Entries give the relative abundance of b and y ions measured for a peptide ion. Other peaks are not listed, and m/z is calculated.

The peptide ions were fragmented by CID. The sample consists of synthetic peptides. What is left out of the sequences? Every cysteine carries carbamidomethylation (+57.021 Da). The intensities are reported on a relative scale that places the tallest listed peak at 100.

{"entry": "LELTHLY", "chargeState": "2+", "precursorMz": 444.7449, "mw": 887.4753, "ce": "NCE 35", "data": [[182.081, 6, "y1"], [243.134, 53, "b2"], [295.165, 4, "y2"], [354.208, 3, "b6(2+)"], [356.218, 5, "b3"], [432.224, 5, "y3"], [533.272, 16, "y4"], [594.325, 4, "b5"], [646.356, 100, "y5"], [707.409, 9, "b6"], [775.398, 9, "y6"]]}

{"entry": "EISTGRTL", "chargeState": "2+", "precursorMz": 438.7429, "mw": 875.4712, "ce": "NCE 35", "data": [[132.102, 5, "y1"], [233.150, 16, "y2"], [243.134, 32, "b2"], [274.164, 5, "y5(2+)"], [317.680, 95, "y6(2+)"], [330.166, 3, "b3"], [373.196, 16, "b7(2+)"], [374.222, 5, "y7(2+)"], [389.251, 19, "y3"], [446.272, 100, "y4"], [547.320, 35, "y5"], [634.352, 92, "y6"], [745.384, 5, "b7"]]}

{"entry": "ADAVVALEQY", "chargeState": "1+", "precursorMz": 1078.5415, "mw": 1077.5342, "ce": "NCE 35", "data": [[310.140, 1, "y2"], [357.177, 3, "b4"], [439.182, 2, "y3"], [456.245, 12, "b5"], [527.282, 22, "b6"], [552.266, 5, "y4"], [623.304, 18, "y5"], [640.366, 56, "b7"], [722.372, 15, "y6"], [769.409, 100, "b8"], [821.440, 3, "y7"], [892.477, 2, "y8"], [897.468, 97, "b9"]]}

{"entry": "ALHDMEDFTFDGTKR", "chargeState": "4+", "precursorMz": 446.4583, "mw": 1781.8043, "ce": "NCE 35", "data": [[175.119, 1, "y1"], [219.111, 2, "b4(2+)"], [231.145, 8, "y4(2+)"], [275.480, 2, "y7(3+)"], [284.631, 1, "b5(2+)"], [303.214, 1, "y2"], [322.187, 1, "b3"], [349.152, 24, "b6(2+)"], [362.193, 22, "y6(2+)"], [362.845, 17, "y9(3+)"], [404.262, 3, "y3"], [405.860, 1, "y10(3+)"], [412.717, 100, "y7(2+)"], [437.214, 22, "b4"], [449.540, 4, "y11(3+)"], [461.283, 3, "y4"], [480.200, 7, "b8(2+)"], [486.251, 68, "y8(2+)"], [530.724, 3, "b9(2+)"], [533.568, 5, "y13(3+)"], [543.764, 56, "y9(2+)"], [568.255, 10, "b5"], [571.263, 3, "y14(3+)"], [576.310, 4, "y5"], [608.286, 6, "y10(2+)"], [661.772, 1, "b11(2+)"], [697.297, 10, "b6"], [723.378, 2, "y6"], [812.324, 11, "b7"]]}

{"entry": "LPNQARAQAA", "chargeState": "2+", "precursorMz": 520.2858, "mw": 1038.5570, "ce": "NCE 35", "data": [[161.092, 2, "y2"], [211.144, 3, "b2"], [325.187, 3, "b3"], [340.696, 5, "b6(2+)"], [360.188, 2, "y4"], [376.214, 2, "b7(2+)"], [415.217, 7, "y8(2+)"], [440.243, 32, "b8(2+)"], [453.246, 6, "b4"], [463.744, 100, "y9(2+)"], [475.762, 39, "b9(2+)"], [516.289, 4, "y5"], [587.326, 18, "y6"], [680.384, 6, "b6"], [715.385, 9, "y7"], [751.421, 4, "b7"], [829.427, 20, "y8"], [879.480, 7, "b8"], [926.480, 4, "y9"]]}

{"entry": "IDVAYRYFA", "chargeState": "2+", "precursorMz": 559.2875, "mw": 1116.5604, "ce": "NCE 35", "data": [[229.118, 27, "b2"], [237.123, 12, "y2"], [328.187, 27, "b3"], [399.224, 23, "b4"], [400.187, 22, "y3"], [441.229, 5, "b7(2+)"], [445.232, 32, "y7(2+)"], [502.745, 4, "y8(2+)"], [514.764, 78, "b8(2+)"], [718.388, 22, "b6"], [719.351, 100, "y5"], [790.388, 88, "y6"], [881.452, 36, "b7"], [889.457, 77, "y7"], [1004.484, 14, "y8"], [1028.520, 5, "b8"]]}

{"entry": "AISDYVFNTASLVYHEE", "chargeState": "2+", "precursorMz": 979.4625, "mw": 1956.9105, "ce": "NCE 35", "data": [[277.103, 2, "y2"], [387.187, 3, "b4"], [414.162, 23, "y3"], [474.227, 3, "y8(2+)"], [550.251, 26, "b5"], [577.225, 59, "y4"], [649.319, 25, "b6"], [655.307, 5, "y11(2+)"], [676.294, 100, "y5"], [704.841, 7, "y12(2+)"], [786.372, 6, "y13(2+)"], [789.378, 33, "y6"], [796.388, 37, "b7"], [841.415, 20, "b15(2+)"], [843.886, 15, "y14(2+)"], [876.410, 90, "y7"], [887.402, 22, "y15(2+)"], [905.936, 97, "b16(2+)"], [910.430, 20, "b8"], [943.944, 44, "y16(2+)"], [947.447, 87, "y8"], [1011.478, 10, "b9"], [1048.495, 24, "y9"], [1082.515, 24, "b10"], [1162.537, 71, "y10"], [1169.547, 15, "b11"], [1282.631, 26, "b12"], [1309.606, 92, "y11"], [1381.700, 25, "b13"], [1408.674, 26, "y12"], [1544.763, 18, "b14"], [1571.738, 5, "y13"], [1681.822, 5, "b15"], [1686.765, 2, "y14"], [1773.797, 3, "y15"]]}

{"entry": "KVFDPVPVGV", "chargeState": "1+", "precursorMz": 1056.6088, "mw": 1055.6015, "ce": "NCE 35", "data": [[371.229, 39, "y4"], [375.239, 2, "b3"], [470.297, 2, "y5"], [490.266, 25, "b4"], [567.350, 45, "y6"], [682.377, 3, "y7"], [686.387, 100, "b6"], [783.440, 2, "b7"], [829.445, 6, "y8"], [882.508, 31, "b8"], [939.530, 18, "b9"]]}

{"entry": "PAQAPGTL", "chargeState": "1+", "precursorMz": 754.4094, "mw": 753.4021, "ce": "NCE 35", "data": [[233.150, 2, "y2"], [297.156, 30, "b3"], [368.193, 100, "b4"], [387.224, 89, "y4"], [458.261, 37, "y5"], [465.246, 9, "b5"], [522.267, 6, "b6"], [586.320, 12, "y6"], [623.315, 60, "b7"], [657.357, 3, "y7"]]}

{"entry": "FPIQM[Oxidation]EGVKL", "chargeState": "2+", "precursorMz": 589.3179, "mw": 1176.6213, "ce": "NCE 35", "data": [[245.128, 19, "b2"], [260.197, 35, "y2"], [358.213, 11, "b3"], [359.265, 9, "y3"], [416.287, 14, "y4"], [467.257, 30, "y8(2+)"], [486.271, 12, "b4"], [515.784, 95, "y9(2+)"], [523.771, 95, "b9(2+)"], [545.329, 60, "y5"], [633.307, 4, "b5"], [692.365, 16, "y6"], [762.349, 14, "b6"], [819.371, 12, "b7"], [820.423, 32, "y7"], [918.439, 100, "b8"], [933.507, 35, "y8"], [1030.560, 7, "y9"], [1046.534, 11, "b9"]]}

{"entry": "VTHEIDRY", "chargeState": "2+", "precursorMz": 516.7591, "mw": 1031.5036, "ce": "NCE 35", "data": [[182.081, 1, "y1"], [201.123, 1, "b2"], [338.182, 10, "y2"], [416.701, 100, "y6(2+)"], [426.222, 9, "b7(2+)"], [453.209, 5, "y3"], [467.225, 28, "b4"], [566.293, 13, "y4"], [580.309, 2, "b5"], [695.336, 22, "y5"], [832.395, 7, "y6"]]}

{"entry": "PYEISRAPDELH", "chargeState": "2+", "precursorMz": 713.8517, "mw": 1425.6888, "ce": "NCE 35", "data": [[261.123, 5, "b2"], [269.161, 10, "y2"], [341.164, 4, "y6(2+)"], [390.166, 18, "b3"], [398.203, 10, "y3"], [457.740, 1, "b8(2+)"], [462.730, 1, "y8(2+)"], [503.250, 6, "b4"], [513.230, 4, "y4"], [515.254, 4, "b9(2+)"], [519.272, 2, "y9(2+)"], [579.775, 13, "b10(2+)"], [583.794, 11, "y10(2+)"], [610.283, 18, "y5"], [636.317, 11, "b11(2+)"], [665.325, 15, "y11(2+)"], [681.320, 21, "y6"], [746.383, 12, "b6"], [817.420, 17, "b7"], [837.421, 7, "y7"], [914.473, 2, "b8"], [924.453, 19, "y8"], [1029.500, 38, "b9"], [1037.537, 19, "y9"], [1158.543, 32, "b10"], [1166.580, 13, "y10"], [1271.627, 100, "b11"], [1329.643, 2, "y11"]]}